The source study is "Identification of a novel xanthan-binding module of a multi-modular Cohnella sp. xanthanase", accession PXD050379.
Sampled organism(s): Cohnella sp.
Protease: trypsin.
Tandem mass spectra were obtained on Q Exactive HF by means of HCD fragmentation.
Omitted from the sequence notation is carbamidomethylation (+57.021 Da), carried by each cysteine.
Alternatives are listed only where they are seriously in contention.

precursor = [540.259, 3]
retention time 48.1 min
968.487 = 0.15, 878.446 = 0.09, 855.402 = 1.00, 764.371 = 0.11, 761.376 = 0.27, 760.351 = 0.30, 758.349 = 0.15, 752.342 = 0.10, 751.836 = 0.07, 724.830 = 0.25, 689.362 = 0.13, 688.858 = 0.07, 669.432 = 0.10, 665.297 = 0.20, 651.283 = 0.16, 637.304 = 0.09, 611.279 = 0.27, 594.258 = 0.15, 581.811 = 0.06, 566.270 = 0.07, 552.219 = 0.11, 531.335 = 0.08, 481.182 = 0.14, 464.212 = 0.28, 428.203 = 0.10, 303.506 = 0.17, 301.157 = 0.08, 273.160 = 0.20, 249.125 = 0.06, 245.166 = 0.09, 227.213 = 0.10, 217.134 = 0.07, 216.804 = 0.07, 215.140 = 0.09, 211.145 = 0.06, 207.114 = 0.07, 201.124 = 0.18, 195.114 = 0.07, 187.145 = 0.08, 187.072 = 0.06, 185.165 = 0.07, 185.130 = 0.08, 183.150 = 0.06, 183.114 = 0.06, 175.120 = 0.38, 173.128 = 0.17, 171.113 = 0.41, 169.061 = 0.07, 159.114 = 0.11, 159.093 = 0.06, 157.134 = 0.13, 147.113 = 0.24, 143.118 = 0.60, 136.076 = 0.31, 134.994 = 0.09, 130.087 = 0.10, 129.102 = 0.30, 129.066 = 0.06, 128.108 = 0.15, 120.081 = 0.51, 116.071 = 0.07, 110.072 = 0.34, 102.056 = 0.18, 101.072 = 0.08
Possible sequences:
1. VANDNHLPFFSSDR: 99%
Bond coverage: 8 of 13
Measured neutral mass: 1617.755 Da
Order not fixed by the main ion series: N3-H6, S11-D13
Annotated peaks: 110.07 [imm(H)], 120.08 [imm(F)], 143.12 [a2], 171.11 [b2], 175.12 [y1], 183.15 [internal LP-CO], 211.15 [internal LP], 428.20 [y7 2+], 464.21 [y4], 481.18 [internal NDNH], 594.26 [y5-NH3], 611.28 [y5], 651.28 [b6], 724.83 [y12 2+], 751.84 [y13-NH3 2+], 752.34 [y13-NH3 2+ M+1], 758.35 [y6], 760.35 [y13 2+], 764.37 [b7], 855.40 [y7], 968.49 [y8]